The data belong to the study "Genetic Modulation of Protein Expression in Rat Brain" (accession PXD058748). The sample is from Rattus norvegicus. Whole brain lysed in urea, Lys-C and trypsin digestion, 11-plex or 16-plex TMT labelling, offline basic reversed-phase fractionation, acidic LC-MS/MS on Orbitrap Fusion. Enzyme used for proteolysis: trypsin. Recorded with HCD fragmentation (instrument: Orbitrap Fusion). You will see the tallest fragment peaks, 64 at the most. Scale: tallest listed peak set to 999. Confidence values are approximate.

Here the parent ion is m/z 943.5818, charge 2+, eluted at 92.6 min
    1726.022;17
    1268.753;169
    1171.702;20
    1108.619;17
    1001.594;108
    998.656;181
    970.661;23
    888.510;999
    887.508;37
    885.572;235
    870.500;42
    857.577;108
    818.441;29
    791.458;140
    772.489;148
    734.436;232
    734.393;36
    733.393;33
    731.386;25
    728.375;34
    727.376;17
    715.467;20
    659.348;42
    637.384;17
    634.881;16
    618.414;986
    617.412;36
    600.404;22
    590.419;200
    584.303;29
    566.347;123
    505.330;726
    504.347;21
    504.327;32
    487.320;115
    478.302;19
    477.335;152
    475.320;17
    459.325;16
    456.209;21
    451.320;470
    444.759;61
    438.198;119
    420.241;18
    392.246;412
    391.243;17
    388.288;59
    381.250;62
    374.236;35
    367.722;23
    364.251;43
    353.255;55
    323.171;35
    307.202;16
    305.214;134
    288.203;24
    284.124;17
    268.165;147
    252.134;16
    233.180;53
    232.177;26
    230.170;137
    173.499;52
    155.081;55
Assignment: [TMTpro]-SLLPGLLPGPADK[TMTpro] 0.99
PTMs: a TMTpro tag on the N-terminus and a TMTpro tag on K13
Elemental formula: C75[13C]14H150N16[15N]4O23
Calculated mass: 1885.1534 Da
Mass error: -2.3 ppm
Intensity explained: 87%
Bond coverage: 12 of 12
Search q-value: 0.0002
Protein: Enhancer of mRNA-decapping protein 4 (Edc4, Q3ZAV8)
Position in protein: 684-696
Taxon: Rattus norvegicus
Fragment ions: 155.08 = internal PG, 252.13 = internal PGP, 268.17 = internal LPG, 284.12 = internal PAD, 305.21 = whole tag, 323.17 = internal PGPA, 364.25 = a1, 381.25 = internal LLPG, 392.25 = b1, 438.20 = internal PGPAD, 444.76 = y6^2+, 451.32 = y1, 477.34 = a2, 478.30 = internal PGLLP, 487.32 = b2-18, 505.33 = b2, 566.35 = y2, 590.42 = a3, 600.40 = b3-18, 618.41 = b3, 634.88 = y10^2+, 637.38 = y3, 715.47 = b4, 734.44 = y4, 772.49 = b5, 791.46 = y5, 857.58 = a6, 870.50 = y6-18, 885.57 = b6, 888.51 = y6, 970.66 = a7, 998.66 = b7, 1001.59 = y7, 1171.70 = y9, 1268.75 = y10